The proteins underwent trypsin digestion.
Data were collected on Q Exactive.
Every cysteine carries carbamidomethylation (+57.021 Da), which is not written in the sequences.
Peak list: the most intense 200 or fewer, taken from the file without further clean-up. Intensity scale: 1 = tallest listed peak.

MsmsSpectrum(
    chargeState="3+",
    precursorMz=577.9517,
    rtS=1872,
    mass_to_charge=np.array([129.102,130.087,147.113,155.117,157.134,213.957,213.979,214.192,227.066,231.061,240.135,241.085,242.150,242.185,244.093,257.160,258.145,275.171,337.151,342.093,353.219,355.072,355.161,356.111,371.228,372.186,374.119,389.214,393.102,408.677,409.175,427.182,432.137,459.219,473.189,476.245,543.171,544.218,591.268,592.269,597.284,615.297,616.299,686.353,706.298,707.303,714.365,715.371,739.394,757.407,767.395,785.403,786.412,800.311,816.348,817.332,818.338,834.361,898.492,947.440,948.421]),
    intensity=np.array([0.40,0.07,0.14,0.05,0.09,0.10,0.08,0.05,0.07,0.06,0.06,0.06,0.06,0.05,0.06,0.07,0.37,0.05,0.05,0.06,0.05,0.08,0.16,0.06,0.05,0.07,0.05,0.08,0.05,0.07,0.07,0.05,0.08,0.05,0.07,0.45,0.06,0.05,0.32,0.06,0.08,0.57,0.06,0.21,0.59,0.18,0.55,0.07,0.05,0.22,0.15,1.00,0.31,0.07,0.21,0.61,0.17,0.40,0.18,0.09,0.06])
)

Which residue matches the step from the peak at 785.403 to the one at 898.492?
The peaks are 113.089 apart, matching leucine or isoleucine (L/I) with residue mass 113.084.

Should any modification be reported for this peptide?
No, none.

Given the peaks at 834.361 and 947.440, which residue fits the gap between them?
The gap comes to 113.079. The residue that fits is leucine or isoleucine (L/I), residue mass 113.084.

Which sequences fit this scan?
KLEEDVAIQDDSNQK
Confidence: 0.99

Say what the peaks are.
y1 147.113 | y2 275.171 | y3 389.214 | y4 476.245 | y5 591.268 | y6 706.298 | y7 834.361 | y8 947.440 | b2 242.185 | b3 371.228 | b5 615.297 | b6 714.365 | b7 785.403 | b8 898.492 | y1-H2O 129.102 | y1-NH3 130.087 | y2-H2O 257.160 | y2-NH3 258.145 | y3-NH3 372.186 | y4-NH3 459.219 | y7-H2O 816.348 | y7-NH3 817.332 | y7-H2O^2 408.677 | b3-H2O 353.219 | b5-H2O 597.284 | b7-H2O 767.395 | a2 214.192 | a7 757.407 | internal-DD 231.061 | internal-IQ 242.150 | internal-QD 244.093 | internal-EED-H2O 356.111 | internal-EED 374.119 | internal-DDSN 432.137 | internal-EEDV 473.189 | y7-H2O^2 13C 409.175 | y5 13C 592.269 | b5 13C 616.299 | y6 13C 707.303 | b6 13C 715.371 | b7 13C 786.412 | y7-NH3 13C 818.338

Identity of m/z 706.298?
m/z 706.298 is y6: the last 6 residues (DDSNQK), charge 1+.